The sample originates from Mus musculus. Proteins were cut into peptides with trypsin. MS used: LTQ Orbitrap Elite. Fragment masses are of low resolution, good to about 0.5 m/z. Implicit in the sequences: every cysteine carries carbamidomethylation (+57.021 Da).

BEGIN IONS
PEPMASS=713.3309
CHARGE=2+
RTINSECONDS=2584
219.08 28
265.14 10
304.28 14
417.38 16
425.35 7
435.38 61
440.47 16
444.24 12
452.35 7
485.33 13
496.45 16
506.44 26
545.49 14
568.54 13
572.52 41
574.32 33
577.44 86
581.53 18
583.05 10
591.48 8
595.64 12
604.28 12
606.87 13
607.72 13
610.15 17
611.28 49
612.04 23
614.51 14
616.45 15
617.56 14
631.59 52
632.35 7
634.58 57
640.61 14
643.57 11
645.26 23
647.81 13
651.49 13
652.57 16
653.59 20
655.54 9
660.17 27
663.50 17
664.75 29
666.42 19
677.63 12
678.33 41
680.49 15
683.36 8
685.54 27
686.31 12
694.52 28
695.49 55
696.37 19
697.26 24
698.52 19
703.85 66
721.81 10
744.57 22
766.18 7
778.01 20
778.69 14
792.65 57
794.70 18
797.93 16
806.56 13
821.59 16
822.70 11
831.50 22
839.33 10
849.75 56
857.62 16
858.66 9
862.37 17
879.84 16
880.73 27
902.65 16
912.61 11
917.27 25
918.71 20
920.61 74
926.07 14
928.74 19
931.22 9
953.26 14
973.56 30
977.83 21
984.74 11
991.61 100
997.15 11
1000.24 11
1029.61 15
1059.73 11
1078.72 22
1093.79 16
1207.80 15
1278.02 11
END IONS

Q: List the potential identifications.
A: YTPSGQSGAAASESL
Confidence: near certain, 99%

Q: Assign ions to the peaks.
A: 417.38: y4-H2O | 435.38: y4 | 506.44: y5 or b5 | 577.44: y6 | 616.45: b6-H2O | 634.58: b6 | 703.85: precursor-H2O++ | 792.65: y9 | 831.50: b9-H2O | 902.65: b10-H2O or y10-H2O | 920.61: y10 | 973.56: b11-H2O | 991.61: b11 | 1078.72: b12